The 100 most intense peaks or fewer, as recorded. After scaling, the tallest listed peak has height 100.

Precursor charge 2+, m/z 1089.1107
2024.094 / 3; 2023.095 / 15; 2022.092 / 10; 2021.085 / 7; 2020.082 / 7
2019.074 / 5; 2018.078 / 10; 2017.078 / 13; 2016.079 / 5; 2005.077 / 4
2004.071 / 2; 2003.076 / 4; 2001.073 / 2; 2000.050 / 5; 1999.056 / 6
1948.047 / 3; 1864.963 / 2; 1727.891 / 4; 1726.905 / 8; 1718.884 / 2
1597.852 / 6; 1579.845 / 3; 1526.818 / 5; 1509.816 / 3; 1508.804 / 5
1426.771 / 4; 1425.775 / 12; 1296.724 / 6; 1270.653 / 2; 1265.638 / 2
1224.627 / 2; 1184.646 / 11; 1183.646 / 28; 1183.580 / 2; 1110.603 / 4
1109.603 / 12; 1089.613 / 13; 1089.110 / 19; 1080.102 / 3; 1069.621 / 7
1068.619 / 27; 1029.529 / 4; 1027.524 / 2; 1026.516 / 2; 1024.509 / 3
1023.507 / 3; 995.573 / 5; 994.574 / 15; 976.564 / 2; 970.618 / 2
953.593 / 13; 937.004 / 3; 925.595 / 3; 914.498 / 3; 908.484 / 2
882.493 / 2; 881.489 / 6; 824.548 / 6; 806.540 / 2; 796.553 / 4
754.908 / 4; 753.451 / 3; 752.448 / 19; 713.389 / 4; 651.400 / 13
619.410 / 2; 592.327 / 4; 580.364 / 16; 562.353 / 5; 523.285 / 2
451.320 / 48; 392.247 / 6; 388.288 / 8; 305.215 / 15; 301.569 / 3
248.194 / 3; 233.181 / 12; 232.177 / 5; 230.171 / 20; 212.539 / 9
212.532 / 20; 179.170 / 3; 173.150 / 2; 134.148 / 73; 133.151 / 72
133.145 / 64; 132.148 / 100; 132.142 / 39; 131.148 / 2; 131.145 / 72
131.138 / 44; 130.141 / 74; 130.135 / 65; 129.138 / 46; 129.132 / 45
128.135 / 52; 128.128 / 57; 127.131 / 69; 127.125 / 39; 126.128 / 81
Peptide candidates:
  [+304.2071]-SK[+304.2071]EDDLETAEK[+304.2071] - very high
Modifications: a TMTpro tag on the N-terminus, a TMTpro tag on K2 and a TMTpro tag on K11 | Error: +1.1 ppm | Backbone bonds with an ion: 10 of 10 | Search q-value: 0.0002 | Precursor neutral mass: 2176.207 Da | Order not fixed by the main ion series: none
Marked peaks:
  126.13 reporter ion
  127.13 reporter ion
  127.13 reporter ion
  128.13 reporter ion
  128.14 reporter ion
  129.13 reporter ion
  129.14 reporter ion
  130.14 reporter ion
  130.14 reporter ion
  131.14 reporter ion
  131.15 reporter ion
  131.15 reporter ion
  132.14 reporter ion
  132.15 reporter ion
  133.15 reporter ion
  133.15 reporter ion
  134.15 reporter ion
  305.22 tag ion
  392.25 b1
  451.32 y1
  562.35 y2-H2O
  580.36 y2
  592.33 b5++
  651.40 y3
  713.39 b7++
  752.45 y4
  753.45 y4 isotope
  754.91 b8-H2O++
  796.55 a2
  806.54 b2-H2O
  824.55 b2
  881.49 y5
  882.49 y5 isotope
  925.60 a3
  953.59 b3
  976.56 y6-H2O
  994.57 y6
  995.57 y6 isotope
  1068.62 b4
  1069.62 b4 isotope
  1080.10 p-H2O++
  1089.11 p++
  1089.61 p++ isotope
  1109.60 y7
  1110.60 y7 isotope
  1183.65 b5
  1184.65 b5 isotope
  1224.63 y8
  1296.72 b6
  1425.78 b7
  1426.77 b7 isotope
  1508.80 b8-H2O
  1509.82 b8-H2O isotope
  1526.82 b8
  1579.85 b9-H2O
  1597.85 b9
  1726.91 b10

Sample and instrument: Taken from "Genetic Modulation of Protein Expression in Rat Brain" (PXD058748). Organism(s): Rattus norvegicus. Sample details: material: whole brain. The proteins underwent trypsin digestion. Tandem mass spectra were obtained on Orbitrap Fusion by means of HCD fragmentation.